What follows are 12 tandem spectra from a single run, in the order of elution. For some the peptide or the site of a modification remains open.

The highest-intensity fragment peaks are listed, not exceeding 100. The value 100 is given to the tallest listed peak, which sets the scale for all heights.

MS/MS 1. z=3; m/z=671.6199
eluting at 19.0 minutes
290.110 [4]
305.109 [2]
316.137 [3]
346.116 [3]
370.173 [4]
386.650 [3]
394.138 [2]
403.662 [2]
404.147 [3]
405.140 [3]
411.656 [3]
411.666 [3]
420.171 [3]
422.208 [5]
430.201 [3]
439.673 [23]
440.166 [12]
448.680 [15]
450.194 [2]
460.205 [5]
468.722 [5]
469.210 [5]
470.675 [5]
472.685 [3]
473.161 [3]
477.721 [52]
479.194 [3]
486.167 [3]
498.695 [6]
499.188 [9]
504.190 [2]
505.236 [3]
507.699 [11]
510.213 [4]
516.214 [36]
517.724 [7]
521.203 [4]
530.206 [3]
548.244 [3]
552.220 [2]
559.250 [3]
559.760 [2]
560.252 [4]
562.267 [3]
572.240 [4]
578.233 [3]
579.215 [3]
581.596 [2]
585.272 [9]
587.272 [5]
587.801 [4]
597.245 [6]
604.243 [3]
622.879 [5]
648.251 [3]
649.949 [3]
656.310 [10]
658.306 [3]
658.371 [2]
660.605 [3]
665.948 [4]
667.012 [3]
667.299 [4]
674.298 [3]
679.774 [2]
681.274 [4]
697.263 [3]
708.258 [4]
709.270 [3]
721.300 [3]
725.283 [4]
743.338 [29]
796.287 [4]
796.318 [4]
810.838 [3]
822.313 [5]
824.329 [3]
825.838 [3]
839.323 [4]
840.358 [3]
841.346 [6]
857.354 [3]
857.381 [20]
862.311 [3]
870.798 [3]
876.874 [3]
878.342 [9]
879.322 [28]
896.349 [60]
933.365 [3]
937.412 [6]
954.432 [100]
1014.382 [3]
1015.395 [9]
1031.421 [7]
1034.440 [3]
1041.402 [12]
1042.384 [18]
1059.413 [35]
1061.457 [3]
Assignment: QN[+0.9840]SHQENGYPNSAYGMSK
Estimated probability: 60%
Other contenders: QNSHQ[+0.9840]ENGYPNSAYGMSK, 30%; Q[+0.9840]NSHQENGYPNSAYGMSK, 10%
The site of the modification is ambiguous.
Marked peaks under the best match: 954.432 is y9+; 896.349 is b8+; 477.721 is y9++; 1059.413 is b9+; 743.338 is y7+; 879.322 is b8-NH3+; 439.673 is b8-H2O++; 857.381 is y8+; 1042.384 is b9-NH3+; 448.680 is b8++; 1041.402 is b9-H2O+; 440.166 is b8-NH3++; 656.310 is y6+; 585.272 is y5+; 878.342 is b8-H2O+; 1031.421 is a9+; 937.412 is y9-NH3+; 422.208 is y4+; 822.313 is b7-NH3+; 469.210 is y9-NH3++; 468.722 is y9-H2O++; 665.948 is precursor-NH3+++; 708.258 is b6-NH3+; 725.283 is b6+; 839.323 is b7+; 796.318 is b14++; 521.203 is b9-H2O++; 370.173 is int. PNSA; 290.110 is b5-NH3++; 840.358 is y8-NH3+; 579.215 is b5-NH3+; 420.171 is b7++; 578.233 is b5-H2O+; 876.874 is y16-NH3++; 411.656 is b7-NH3++; 559.250 is y10++; 530.206 is b9++

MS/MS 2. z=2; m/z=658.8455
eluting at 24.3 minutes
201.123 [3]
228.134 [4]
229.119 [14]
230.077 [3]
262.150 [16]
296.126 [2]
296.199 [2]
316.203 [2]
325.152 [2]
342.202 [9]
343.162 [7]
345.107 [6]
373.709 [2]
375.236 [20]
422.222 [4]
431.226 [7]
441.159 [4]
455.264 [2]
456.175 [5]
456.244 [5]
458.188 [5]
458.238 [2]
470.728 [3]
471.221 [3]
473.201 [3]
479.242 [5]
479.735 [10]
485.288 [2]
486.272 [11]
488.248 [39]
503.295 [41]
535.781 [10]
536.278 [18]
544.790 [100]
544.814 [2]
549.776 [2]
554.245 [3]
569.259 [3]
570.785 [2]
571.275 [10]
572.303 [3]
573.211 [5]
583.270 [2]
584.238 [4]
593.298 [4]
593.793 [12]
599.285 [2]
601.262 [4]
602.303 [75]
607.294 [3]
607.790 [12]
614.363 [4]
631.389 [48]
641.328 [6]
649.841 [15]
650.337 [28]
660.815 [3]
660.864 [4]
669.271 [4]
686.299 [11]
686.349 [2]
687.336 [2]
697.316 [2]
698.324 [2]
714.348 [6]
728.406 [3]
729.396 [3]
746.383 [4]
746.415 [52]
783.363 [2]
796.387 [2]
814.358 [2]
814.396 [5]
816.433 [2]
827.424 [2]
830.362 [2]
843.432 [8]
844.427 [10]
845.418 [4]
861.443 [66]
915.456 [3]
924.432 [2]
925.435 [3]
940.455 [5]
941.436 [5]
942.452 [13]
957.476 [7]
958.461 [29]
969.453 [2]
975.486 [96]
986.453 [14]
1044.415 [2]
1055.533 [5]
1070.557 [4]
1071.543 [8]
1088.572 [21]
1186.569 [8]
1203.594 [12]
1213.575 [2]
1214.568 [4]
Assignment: no reliable match

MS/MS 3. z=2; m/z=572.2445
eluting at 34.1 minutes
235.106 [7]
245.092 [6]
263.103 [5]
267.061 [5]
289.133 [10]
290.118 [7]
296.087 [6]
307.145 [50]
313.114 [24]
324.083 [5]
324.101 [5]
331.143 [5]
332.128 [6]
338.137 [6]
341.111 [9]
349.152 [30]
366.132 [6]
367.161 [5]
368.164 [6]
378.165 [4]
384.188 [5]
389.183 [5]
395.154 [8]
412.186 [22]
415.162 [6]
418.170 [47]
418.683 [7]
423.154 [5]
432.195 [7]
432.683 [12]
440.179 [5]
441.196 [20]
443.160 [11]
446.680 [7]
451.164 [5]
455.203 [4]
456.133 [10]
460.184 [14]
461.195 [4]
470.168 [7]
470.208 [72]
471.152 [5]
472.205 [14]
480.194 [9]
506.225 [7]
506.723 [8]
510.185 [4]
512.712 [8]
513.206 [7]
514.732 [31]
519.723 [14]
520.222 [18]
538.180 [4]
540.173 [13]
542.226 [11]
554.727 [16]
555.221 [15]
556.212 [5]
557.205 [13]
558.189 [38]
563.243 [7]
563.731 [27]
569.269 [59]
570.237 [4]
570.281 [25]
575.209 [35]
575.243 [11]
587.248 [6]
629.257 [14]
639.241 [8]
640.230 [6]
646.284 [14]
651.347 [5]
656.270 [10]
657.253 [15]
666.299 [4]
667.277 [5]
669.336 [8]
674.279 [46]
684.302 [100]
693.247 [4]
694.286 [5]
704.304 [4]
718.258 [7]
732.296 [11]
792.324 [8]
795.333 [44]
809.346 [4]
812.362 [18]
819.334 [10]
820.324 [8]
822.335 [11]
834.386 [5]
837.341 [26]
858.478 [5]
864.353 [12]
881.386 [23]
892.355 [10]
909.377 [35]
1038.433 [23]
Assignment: DFS[-18.0106]QDVYC[+57.0215]K
Estimated probability: 90%
Marked peaks: 684.302 is y5+; 470.208 is y3+; 307.145 is y2+; 674.279 is b6+; 795.333 is y6-NH3+; 558.189 is b5-NH3+; 575.209 is b5+; 514.732 is y8++; 563.731 is precursor-NH3++; 837.341 is b7+; 313.114 is int. S[-18.0106]QD; 881.386 is y7+; 412.186 is int. S[-18.0106]QDV; 441.196 is y7++; 812.362 is y6+; 657.253 is b6-NH3+; 460.184 is b4+; 646.284 is a6+; 557.205 is b5-H2O+; 432.683 is y7-NH3++; 864.353 is y7-NH3+; 443.160 is b4-NH3+; 289.133 is y2-H2O+; 819.334 is b7-H2O+; 656.270 is b6-H2O+; 820.324 is b7-NH3+; 432.195 is y7-H2O++; 235.106 is a2+; 506.225 is int. QDVY; 563.243 is precursor-H2O++; 290.118 is y2-NH3+; 332.128 is b3+; 245.092 is b2-H2O+; 324.101 is int. YC[+57.0215]; 263.103 is b2+; 667.277 is y5-NH3+; 378.165 is int. DVY; 809.346 is a7+; 666.299 is y5-H2O+

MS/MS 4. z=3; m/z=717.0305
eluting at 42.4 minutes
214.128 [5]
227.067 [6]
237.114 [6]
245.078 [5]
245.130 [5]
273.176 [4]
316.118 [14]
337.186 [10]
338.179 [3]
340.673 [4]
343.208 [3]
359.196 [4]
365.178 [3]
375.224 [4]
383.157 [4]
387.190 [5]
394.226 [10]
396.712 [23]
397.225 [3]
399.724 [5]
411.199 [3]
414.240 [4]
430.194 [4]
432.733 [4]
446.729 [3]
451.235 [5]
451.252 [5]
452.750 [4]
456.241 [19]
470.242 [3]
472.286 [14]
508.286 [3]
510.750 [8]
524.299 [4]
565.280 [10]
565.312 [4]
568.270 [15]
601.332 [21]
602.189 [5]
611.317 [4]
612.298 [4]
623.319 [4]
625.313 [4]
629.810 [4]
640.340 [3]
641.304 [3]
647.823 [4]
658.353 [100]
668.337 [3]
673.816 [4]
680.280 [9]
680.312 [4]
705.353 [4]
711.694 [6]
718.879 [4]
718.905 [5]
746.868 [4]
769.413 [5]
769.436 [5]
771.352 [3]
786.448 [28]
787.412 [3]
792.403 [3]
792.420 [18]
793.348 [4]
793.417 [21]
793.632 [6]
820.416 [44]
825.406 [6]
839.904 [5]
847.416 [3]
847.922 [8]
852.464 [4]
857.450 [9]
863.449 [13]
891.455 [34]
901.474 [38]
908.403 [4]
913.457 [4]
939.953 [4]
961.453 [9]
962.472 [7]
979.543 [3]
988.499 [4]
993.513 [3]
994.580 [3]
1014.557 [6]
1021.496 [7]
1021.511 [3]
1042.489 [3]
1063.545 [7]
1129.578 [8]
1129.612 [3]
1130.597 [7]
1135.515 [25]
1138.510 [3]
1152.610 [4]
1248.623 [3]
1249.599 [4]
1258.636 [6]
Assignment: ARPMPD[-18.0106]GLAEDIDKGEVTPR
Estimated probability: 85%
Marked peaks: 658.353 is y6+; 820.416 is b8+; 901.474 is y8+; 891.455 is b9+; 786.448 is y7+; 1135.515 is b11+; 601.332 is y5+; 456.241 is b4+; 792.420 is a8+; 568.270 is b11++; 472.286 is y4+; 961.453 is y18++; 510.750 is b10++; 1129.578 is y10+; 227.067 is int. ED-H2O; 1258.636 is y11+; 1014.557 is y9+; 769.413 is y7-NH3+; 387.190 is int. GEVT; 451.235 is y8++; 245.078 is int. ED; 673.816 is b13-NH3++; 430.194 is int. DKGE; 629.810 is y11++; 640.340 is y6-H2O+; 847.416 is y16++; 1248.623 is b12+

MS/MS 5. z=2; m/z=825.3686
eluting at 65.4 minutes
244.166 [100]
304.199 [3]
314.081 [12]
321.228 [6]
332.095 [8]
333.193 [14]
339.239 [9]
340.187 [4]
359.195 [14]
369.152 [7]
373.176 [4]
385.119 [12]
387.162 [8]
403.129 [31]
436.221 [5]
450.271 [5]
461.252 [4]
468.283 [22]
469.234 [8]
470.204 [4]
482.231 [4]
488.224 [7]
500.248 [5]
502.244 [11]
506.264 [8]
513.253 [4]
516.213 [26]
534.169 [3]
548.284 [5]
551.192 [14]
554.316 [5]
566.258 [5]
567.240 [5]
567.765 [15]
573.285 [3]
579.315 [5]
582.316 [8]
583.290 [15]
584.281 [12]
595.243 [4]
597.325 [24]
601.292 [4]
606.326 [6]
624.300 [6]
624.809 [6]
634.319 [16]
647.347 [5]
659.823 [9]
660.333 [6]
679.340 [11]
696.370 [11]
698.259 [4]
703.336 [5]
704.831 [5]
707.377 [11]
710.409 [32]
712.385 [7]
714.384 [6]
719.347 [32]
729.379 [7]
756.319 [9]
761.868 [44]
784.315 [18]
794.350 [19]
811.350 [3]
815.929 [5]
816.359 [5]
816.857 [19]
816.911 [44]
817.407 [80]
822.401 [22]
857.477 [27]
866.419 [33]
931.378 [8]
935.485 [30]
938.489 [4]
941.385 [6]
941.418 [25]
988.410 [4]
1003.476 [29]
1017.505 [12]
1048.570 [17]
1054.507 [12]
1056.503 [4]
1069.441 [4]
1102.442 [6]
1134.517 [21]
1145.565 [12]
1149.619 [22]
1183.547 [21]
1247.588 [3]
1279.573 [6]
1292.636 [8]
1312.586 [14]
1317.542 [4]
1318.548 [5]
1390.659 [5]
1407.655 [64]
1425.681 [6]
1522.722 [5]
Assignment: C[+39.9949]TSAIMHFGNSQWK
Estimated probability: 75%
Marked peaks: 866.419 is y7+; 719.347 is y6+; 403.129 is b4+; 1003.476 is y8+; 516.213 is b5+; 1134.517 is y9+; 816.857 is precursor-NH3++; 784.315 is b7+; 567.765 is y9++; 333.193 is y2+; 314.081 is b3-H2O+; 385.119 is b4-H2O+; 502.244 is y8++; 659.823 is y11++; 756.319 is a7+; 931.378 is b8+; 332.095 is b3+; 387.162 is int. GNSQ; 1102.442 is b10+; 624.300 is y10++; 703.336 is y12++; 548.284 is y4+; 816.359 is precursor-H2O++; 1318.548 is b12+ M+1; 595.243 is b11++; 461.252 is y3+; 1317.542 is b12+; 988.410 is b9+; 1247.588 is y10+

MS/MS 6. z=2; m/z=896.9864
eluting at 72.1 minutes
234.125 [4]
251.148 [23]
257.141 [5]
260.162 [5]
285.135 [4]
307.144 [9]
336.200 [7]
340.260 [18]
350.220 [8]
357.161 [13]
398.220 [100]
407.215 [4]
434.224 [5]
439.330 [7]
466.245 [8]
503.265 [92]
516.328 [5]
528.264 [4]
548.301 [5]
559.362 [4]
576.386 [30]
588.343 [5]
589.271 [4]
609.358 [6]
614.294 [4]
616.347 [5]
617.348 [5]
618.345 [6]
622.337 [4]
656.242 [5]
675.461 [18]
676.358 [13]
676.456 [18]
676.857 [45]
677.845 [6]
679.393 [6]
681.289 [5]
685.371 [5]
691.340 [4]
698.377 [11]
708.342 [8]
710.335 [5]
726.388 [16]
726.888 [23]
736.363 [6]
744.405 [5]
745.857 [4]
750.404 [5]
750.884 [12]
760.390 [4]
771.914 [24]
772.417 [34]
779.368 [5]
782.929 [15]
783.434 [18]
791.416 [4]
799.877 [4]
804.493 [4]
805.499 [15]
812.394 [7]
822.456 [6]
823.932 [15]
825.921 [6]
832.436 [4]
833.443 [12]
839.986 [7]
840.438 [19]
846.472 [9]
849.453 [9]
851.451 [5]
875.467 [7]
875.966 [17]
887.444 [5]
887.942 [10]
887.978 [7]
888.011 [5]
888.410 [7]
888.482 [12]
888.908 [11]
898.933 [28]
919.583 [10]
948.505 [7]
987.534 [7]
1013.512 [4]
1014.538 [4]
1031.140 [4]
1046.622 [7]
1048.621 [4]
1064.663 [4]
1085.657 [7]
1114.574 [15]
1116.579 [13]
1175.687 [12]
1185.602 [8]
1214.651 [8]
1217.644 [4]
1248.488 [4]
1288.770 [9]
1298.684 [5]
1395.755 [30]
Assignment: IHFPLATYAPIISAEK with a sodium ion in place of a proton (+21.982 Da) (unlocalised)
Estimated probability: 90%
Marked peaks: 398.220 is b3+; 772.417 is y14++ M+1; 1395.755 is y13+; 771.914 is y14++; 251.148 is b2+; 840.438 is y15++; 823.932 is b15++; 1114.574 is y10+; 888.482 is precursor-NH3++; 833.443 is y8-NH3+; 698.377 is y13++; 1185.602 is y11+; 887.978 is precursor-H2O++; 679.393 is b6+; 1298.684 is y12+; 1013.512 is y9+; 1014.538 is b9+

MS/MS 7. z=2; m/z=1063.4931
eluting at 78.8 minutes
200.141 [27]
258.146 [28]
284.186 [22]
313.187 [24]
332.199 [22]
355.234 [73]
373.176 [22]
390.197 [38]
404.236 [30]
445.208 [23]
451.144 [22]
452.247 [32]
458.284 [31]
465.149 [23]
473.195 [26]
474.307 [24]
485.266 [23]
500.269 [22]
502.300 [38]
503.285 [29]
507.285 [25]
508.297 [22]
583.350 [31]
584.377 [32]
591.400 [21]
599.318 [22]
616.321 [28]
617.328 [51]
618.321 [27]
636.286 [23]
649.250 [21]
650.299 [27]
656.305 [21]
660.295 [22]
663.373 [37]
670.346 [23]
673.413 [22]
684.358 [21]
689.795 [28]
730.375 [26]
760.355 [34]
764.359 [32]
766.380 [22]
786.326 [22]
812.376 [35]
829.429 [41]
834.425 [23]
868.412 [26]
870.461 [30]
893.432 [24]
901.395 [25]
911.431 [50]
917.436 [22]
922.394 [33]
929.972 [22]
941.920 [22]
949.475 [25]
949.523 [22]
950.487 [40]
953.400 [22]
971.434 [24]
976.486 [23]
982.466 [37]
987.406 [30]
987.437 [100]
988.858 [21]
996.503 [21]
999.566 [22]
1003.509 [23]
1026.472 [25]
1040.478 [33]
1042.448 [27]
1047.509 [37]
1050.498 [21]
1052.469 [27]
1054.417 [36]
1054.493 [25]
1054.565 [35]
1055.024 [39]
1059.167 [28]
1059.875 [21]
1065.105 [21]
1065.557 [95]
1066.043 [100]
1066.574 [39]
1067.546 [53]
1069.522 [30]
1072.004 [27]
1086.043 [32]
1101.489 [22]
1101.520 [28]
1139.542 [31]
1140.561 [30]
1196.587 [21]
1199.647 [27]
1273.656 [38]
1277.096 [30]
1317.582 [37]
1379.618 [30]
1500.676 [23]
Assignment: no reliable match

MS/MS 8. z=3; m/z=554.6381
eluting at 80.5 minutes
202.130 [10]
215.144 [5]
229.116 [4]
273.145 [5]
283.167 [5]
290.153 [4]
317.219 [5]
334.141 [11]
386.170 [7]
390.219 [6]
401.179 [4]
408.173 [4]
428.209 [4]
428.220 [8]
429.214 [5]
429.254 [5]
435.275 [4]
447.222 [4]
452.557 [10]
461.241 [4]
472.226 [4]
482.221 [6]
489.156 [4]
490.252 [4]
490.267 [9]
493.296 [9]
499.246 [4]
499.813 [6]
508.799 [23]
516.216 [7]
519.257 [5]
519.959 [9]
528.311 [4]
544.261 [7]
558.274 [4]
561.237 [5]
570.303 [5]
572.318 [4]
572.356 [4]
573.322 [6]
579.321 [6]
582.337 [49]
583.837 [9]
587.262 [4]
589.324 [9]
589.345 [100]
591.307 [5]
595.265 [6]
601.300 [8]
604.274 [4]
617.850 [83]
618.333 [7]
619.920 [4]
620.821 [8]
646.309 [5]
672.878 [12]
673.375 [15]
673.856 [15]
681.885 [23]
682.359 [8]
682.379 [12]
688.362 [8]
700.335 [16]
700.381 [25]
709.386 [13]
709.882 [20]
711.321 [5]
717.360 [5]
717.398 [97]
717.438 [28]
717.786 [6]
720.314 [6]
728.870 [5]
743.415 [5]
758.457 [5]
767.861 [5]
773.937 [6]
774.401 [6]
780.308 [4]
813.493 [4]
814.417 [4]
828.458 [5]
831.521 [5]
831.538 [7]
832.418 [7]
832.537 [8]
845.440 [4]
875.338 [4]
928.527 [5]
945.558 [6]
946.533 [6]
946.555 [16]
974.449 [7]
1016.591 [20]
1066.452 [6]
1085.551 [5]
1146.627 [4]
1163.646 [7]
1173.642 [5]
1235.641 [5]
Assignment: DIAQAFADLKPGFVR[+14.0157]
Estimated probability: 85%
Marked peaks: 589.345 is y5+; 717.398 is y13++; 617.850 is y11++; 582.337 is y10++; 717.438 is y6+; 508.799 is y9++; 681.885 is y12++; 1016.591 is y9+; 700.335 is b7-NH3+; 673.375 is y12-NH3++; 672.878 is y12-H2O++; 334.141 is int. FAD; 1163.646 is y10+; 773.937 is y14++; 482.221 is b5-NH3+; 573.322 is y10-H2O++; 945.558 is y8+; 717.360 is b7+; 646.309 is b6+; 928.527 is y8-NH3+; 728.870 is b14-NH3++; 447.222 is int. FADL; 229.116 is b2+; 572.318 is y5-NH3+; 428.209 is b4+; 499.246 is b5+; 435.275 is y3+; 813.493 is y7-NH3+; 1146.627 is y10-NH3+

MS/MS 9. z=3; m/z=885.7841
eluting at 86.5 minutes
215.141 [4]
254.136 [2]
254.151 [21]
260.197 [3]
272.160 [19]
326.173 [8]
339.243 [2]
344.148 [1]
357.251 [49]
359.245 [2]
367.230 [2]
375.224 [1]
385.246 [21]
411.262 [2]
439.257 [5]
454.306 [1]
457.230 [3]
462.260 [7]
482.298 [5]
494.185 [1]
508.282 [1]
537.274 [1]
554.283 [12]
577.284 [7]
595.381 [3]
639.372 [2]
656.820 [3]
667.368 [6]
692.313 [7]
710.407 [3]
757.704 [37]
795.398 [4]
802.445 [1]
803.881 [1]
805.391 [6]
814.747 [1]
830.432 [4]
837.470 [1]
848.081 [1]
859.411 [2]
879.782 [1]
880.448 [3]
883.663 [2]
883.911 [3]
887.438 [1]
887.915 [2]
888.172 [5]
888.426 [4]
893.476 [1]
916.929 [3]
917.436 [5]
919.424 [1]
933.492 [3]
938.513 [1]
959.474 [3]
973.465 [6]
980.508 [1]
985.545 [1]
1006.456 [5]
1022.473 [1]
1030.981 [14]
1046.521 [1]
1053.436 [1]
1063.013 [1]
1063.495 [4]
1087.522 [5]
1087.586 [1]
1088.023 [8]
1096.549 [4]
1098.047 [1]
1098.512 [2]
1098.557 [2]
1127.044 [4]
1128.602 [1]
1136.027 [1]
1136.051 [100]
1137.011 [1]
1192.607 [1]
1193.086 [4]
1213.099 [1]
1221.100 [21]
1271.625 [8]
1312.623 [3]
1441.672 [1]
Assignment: unknown

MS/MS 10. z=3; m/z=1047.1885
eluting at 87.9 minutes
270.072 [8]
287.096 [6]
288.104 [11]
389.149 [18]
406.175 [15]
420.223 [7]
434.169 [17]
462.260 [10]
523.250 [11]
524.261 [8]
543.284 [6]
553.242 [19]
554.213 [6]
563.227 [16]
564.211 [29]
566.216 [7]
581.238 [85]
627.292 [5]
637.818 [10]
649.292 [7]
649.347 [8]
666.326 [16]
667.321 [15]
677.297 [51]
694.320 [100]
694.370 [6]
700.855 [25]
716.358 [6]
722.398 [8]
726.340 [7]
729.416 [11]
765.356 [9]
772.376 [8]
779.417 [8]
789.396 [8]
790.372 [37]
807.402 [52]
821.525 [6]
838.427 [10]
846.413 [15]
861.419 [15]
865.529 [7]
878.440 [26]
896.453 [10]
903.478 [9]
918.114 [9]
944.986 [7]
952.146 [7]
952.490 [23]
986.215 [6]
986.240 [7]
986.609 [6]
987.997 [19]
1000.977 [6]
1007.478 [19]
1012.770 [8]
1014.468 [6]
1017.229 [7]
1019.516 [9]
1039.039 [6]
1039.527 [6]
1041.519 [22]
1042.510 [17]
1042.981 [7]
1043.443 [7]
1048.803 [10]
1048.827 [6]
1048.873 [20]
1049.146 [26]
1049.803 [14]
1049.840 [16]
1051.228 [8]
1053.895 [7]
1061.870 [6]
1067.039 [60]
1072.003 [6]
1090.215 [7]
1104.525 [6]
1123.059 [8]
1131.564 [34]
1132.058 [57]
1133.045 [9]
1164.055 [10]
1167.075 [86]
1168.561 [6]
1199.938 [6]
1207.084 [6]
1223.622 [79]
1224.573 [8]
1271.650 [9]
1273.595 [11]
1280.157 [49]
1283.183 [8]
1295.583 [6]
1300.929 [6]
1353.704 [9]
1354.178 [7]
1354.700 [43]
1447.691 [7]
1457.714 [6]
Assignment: no reliable match

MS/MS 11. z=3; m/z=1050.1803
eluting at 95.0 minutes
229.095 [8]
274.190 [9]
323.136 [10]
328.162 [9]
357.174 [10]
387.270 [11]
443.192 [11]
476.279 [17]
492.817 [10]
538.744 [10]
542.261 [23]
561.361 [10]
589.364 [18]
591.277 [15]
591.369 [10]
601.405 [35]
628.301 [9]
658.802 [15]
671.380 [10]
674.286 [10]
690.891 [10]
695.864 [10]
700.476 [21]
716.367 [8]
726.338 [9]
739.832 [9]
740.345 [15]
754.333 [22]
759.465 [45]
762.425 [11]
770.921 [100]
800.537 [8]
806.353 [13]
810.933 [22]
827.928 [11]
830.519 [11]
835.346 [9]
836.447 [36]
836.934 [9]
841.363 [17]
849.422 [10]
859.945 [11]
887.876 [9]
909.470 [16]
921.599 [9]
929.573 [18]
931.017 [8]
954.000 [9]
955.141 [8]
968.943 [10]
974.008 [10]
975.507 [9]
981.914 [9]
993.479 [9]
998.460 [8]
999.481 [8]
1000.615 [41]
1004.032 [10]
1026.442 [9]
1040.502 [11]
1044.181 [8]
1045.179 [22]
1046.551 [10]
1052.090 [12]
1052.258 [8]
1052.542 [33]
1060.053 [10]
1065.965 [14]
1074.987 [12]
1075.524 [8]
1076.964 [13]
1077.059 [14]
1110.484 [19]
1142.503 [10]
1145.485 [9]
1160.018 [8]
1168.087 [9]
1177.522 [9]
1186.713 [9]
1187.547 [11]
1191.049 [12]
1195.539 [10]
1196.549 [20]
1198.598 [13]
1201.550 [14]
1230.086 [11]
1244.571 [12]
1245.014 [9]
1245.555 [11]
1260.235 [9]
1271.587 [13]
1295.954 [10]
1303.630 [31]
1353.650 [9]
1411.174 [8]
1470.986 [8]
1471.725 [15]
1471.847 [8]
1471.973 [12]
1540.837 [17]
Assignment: YREQYC[+57.0215]TFNDDIQGTASVAVAGILSSLR[+14.0157]
Estimated probability: 35%
Marked peaks: 759.465 is y7+; 1000.615 is y10+; 1110.484 is b19++; 589.364 is y5+; 929.573 is y9+; 476.279 is y4+; 740.345 is b5+; 1471.725 is b27-H2O++; 1065.965 is b18-H2O++; 1271.587 is b23-H2O++; 830.519 is y8+; 357.174 is int. DIQ; 1195.539 is b21++; 671.380 is y14-NH3++; 981.914 is b16++; 1186.713 is y12+; 1160.018 is b20++; 1044.181 is precursor-H2O+++

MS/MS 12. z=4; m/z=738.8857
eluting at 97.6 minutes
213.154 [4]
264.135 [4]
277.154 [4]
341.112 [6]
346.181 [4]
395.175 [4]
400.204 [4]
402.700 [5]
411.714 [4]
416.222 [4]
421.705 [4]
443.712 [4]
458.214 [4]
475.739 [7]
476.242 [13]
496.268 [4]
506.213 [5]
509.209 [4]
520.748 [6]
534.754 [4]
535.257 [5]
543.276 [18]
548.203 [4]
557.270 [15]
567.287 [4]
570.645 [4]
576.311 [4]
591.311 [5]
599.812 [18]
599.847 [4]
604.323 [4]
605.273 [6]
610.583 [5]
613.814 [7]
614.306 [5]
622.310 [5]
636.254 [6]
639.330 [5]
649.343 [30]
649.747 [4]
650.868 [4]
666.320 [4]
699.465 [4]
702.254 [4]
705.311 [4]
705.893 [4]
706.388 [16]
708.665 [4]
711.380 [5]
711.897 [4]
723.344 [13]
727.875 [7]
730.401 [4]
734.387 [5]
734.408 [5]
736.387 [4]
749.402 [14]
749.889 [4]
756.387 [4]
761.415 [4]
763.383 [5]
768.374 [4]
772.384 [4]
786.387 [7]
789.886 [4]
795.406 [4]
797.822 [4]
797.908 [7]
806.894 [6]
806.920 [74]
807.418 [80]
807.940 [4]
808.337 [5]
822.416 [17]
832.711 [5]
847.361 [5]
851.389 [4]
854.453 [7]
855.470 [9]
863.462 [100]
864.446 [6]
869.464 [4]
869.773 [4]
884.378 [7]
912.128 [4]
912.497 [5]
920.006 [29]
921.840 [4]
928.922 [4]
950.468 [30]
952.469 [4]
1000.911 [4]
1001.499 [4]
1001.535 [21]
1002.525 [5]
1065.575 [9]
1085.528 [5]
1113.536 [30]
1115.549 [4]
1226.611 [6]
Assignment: NN[+0.9840]IQHAGVQYVLDSVILALDENPDRR as its M+2 isotope
Estimated probability: 40%
Other contenders: N[+0.9840]NIQHAGVQYVLDSVILALDENPDRR as its M+2 isotope, 30%; NNIQHAGVQYVLDSVILALDENPDRR as its M+3 isotope, 15%
The extra dalton could be deamidation or an isotope peak.
Marked peaks under the best match: 863.462 is y15++; 807.418 is y14++ M+1; 806.920 is y14++; 599.812 is y10++; 543.276 is y9++; 706.388 is y12++ M+1; 749.402 is y13++; 884.378 is y7-NH3+; 854.453 is y15-H2O++; 797.908 is y14-H2O++; 786.387 is y6+; 1085.528 is y9+; 535.257 is y9-NH3++ M+1; 591.311 is y10-NH3++; 639.330 is y5-H2O+; 768.374 is y6-H2O+; 705.893 is y12++; 400.204 is y10+++; 534.754 is y9-NH3++

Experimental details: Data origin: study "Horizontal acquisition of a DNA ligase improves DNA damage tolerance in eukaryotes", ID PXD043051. The specimen is from Adineta vaga. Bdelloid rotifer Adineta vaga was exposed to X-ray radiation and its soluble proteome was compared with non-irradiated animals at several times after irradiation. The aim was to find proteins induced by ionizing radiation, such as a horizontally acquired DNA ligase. Conditions of this sample: material: whole animal soluble protein extract. Protease used: trypsin. The peptides were measured on timsTOF Pro.